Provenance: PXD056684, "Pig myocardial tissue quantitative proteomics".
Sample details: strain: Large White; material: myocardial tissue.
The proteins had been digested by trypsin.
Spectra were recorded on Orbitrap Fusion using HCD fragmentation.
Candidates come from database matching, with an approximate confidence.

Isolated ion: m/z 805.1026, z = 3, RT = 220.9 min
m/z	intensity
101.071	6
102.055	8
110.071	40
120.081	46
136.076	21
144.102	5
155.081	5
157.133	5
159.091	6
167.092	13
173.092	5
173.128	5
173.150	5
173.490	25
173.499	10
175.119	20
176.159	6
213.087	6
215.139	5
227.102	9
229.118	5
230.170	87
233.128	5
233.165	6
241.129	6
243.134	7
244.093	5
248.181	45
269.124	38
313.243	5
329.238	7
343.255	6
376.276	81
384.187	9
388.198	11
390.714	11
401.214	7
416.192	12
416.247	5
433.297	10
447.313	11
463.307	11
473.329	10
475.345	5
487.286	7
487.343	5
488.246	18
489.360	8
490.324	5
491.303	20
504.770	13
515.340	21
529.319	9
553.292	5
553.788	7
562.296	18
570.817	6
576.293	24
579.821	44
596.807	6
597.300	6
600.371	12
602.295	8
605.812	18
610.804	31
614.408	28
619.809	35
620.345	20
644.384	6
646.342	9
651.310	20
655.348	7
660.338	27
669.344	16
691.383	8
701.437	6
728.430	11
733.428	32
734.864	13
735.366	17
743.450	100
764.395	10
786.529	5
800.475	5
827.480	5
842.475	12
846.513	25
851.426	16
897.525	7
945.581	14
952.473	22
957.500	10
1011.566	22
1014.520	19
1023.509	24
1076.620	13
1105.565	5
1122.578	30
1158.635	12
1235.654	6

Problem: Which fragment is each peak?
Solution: 376.276 is y1; 491.303 is y2; 620.345 is y3; 733.428 is y4; 846.513 is y5; 945.581 is y6; 1076.620 is y7; 416.247 is b1; 487.286 is b2; 600.371 is b3; 728.430 is b4; 842.475 is b5; 957.500 is b6; 1014.520 is b7; 576.293 is b8^2+; 619.809 is b9^2+; 669.344 is b10^2+; 734.864 is b11^2+; 691.383 is y10-18^2+; 610.804 is b9-18^2+; 660.338 is b10-18^2+; 101.071 is imm Q; 102.055 is imm E; 110.071 is imm H; 159.091 is imm W; 230.170 is cleaved tag; 735.366 is b11^2+ isotope

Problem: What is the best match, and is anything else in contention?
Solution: [TMT6plex]-WAIQNN[Deamidated]GHSVMVLLEDK[TMT6plex], 0.98

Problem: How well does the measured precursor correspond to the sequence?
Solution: Using the theoretical m/z of 805.1032, one obtains an error of -0.7 ppm.

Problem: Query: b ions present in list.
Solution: b1, b2, b3, b4, b5, b6, b7, b8, b9, b10 and b11.

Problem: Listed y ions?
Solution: y1, y2, y3, y4, y5, y6 and y7.

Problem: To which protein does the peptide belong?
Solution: Carbonic anhydrase 4 (CA4, A0A8D1G474), residues 81 to 97; the same sequence is also encoded elsewhere (other genes: 1).